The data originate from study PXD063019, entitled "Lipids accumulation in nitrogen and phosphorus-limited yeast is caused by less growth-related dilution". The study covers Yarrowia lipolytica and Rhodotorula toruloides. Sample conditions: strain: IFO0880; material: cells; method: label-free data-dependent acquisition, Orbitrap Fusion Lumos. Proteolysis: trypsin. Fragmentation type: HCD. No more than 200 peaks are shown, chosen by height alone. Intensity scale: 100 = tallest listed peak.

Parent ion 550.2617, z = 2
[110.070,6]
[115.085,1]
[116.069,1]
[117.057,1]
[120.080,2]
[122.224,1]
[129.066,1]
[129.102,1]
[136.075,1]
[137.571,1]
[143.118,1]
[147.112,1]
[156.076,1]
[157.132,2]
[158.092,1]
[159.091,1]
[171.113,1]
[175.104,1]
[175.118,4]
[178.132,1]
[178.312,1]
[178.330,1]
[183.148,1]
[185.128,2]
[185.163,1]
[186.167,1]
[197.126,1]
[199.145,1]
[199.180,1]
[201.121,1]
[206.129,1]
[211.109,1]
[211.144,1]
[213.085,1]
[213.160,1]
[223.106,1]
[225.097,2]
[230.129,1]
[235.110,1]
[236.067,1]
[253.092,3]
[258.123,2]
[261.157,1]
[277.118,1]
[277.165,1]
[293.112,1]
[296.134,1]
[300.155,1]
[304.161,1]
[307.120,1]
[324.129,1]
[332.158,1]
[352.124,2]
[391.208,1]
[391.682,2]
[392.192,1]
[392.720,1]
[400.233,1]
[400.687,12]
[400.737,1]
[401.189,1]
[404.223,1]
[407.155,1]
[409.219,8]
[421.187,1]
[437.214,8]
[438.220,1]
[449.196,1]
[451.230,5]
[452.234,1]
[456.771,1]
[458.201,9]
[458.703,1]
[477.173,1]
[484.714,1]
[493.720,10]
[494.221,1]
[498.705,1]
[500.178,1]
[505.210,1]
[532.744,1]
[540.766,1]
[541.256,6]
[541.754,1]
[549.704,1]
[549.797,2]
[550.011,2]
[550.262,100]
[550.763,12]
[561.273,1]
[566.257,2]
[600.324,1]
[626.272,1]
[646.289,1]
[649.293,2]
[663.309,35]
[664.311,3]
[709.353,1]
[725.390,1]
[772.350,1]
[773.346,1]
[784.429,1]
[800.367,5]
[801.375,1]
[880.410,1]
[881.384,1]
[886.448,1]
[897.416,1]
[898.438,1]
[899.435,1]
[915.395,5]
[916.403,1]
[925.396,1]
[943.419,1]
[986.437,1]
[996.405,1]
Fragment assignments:
175.118  y1
304.161  y2
451.230  y3
566.257  y4
663.309  y5
332.158  y5²⁺
800.367  y6
400.687  y6²⁺
915.395  y7
458.201  y7²⁺
986.437  y8
493.720  y8²⁺
185.128  b2
300.155  b3
437.214  b4
649.293  b6
925.396  b8
158.092  y1-NH3
391.682  y6-H2O²⁺
449.196  y7-H2O²⁺
484.714  y8-H2O²⁺
157.132  a2
409.219  a4
541.256  parent-H2O²⁺
550.262  parent²⁺
213.085  internal PD
225.097  internal DH-CO
253.092  internal DH
277.118  internal FE
324.129  internal ADH
110.070  imm(H)
120.080  imm(F)
401.189  y6²⁺ 13C
438.220  b4 13C
452.234  y3 13C
458.703  y7²⁺ 13C
494.221  y8²⁺ 13C
541.754  parent-H2O²⁺ 13C
550.763  parent²⁺ 13C
664.311  y5 13C
801.375  y6 13C
916.403  y7 13C
Peptide candidates:
1) LADHPDFER	near certain
Monoisotopic mass: 1098.5094 Da
Matched intensity: 86%
Backbone bonds with an ion: 8 of 8
Measured neutral mass: 1098.509 Da
Termini: one end was not made by the enzyme
Stretches of unproven order: none